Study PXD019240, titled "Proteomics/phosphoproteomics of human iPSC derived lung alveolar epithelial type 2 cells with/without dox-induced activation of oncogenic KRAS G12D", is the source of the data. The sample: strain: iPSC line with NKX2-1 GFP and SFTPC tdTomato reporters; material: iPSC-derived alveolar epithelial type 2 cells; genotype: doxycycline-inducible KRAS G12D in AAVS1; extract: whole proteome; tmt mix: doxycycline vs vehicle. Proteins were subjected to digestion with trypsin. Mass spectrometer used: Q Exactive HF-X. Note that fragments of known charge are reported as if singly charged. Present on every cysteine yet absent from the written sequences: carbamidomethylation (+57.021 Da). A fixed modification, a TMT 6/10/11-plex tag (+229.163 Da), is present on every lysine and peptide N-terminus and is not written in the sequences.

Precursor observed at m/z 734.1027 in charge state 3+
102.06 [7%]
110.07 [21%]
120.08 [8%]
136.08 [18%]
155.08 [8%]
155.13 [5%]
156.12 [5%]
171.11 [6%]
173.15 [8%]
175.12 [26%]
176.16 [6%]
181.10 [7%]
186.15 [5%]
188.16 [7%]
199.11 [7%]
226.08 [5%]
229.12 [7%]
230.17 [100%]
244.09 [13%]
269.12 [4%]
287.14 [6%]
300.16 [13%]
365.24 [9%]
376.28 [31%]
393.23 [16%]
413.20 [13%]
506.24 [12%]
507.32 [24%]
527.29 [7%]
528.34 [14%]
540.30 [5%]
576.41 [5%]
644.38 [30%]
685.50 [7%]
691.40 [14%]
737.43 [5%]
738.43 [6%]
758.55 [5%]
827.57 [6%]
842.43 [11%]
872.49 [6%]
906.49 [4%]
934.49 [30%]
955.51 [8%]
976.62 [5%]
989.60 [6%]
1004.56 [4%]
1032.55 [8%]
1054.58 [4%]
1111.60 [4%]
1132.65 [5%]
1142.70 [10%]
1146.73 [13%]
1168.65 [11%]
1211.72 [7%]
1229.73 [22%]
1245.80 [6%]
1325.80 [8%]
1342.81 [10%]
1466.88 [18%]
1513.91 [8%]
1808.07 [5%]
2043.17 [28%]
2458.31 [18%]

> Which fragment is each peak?
y1 +K 376.28
y4 +QDK 976.62
y6 +GL 1146.73
y7 +V 1245.80
y13 1808.07
b1 +Y 393.23
b2 +F 540.30
b6 842.43
b7 +L 955.51
b8 +V 1054.58
b9 +G 1111.60
a1 365.24
immonium F 120.08
immonium Y 136.08
whole tag 230.17

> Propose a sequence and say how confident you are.
YFGSTGLVGLQDKK (confidence 99%)

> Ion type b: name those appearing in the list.
b1, b2, b6, b7, b8 and b9.

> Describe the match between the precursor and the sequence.
With a calculated m/z of 734.1030, the error comes to -0.4 ppm.

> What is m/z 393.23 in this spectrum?
The annotation at m/z 393.23 is b1, which stands for the first residue (Y), charge 1+.

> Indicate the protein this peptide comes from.
Histone-lysine N-methyltransferase MECOM (MECOM, Q03112), residues 672 to 685.